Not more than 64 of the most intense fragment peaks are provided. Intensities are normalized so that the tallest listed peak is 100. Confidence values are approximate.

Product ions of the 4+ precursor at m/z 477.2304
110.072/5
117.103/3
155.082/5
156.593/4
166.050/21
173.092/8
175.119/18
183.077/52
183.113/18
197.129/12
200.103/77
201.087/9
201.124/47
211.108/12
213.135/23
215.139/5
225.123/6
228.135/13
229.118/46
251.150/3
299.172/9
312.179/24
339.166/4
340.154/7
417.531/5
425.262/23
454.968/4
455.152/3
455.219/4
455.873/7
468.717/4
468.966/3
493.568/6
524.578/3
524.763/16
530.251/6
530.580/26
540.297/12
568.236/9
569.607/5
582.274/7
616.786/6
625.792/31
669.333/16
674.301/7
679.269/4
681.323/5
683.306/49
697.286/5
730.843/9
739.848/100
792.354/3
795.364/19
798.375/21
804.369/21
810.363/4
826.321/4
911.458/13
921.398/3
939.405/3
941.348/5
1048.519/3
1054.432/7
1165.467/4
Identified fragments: 110.072 [imm H] | 156.593 [y2^2+] | 175.119 [y1] | 183.077 [b2-NH3] | 200.103 [b2] | 201.124 [int. VQ[Deamidated]-CO] | 213.135 [y3^2+] | 228.135 [int. QV] | 229.118 [int. VQ[Deamidated]] | 251.150 [int. HL] | 299.172 [b3] | 312.179 [y2] | 417.531 [y10^3+] | 425.262 [y3] | 455.152 [int. DSDH] | 455.873 [y11^3+] | 493.568 [y12^3+] | 524.763 [y8^2+] | 569.607 [y14^3+] | 582.274 [y9^2+] | 616.786 [y10-H2O^2+] | 625.792 [y10^2+] | 669.333 [y5] | 674.301 [y11-H2O^2+] | 683.306 [y11^2+] | 730.843 [y12-H2O^2+] | 739.848 [y12^2+] | 795.364 [y13-H2O^2+] | 798.375 [y6] | 804.369 [y13^2+] | 911.458 [y7] | 1048.519 [y8]
Ranking:
  AQVQ[Deamidated]LDSDHLEEDIHR | 0.95
Modifications: deamidation on Q4; Molecular formula: C79H124N24O31; Precursor mass error: +3.2 ppm; Explained intensity: 75%; Taxon: Homo sapiens; Stretches of unproven order: A1-Q2, E12-D13

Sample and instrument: The sample was taken from Homo sapiens. Enzyme: trypsin. Ions fragmented via HCD.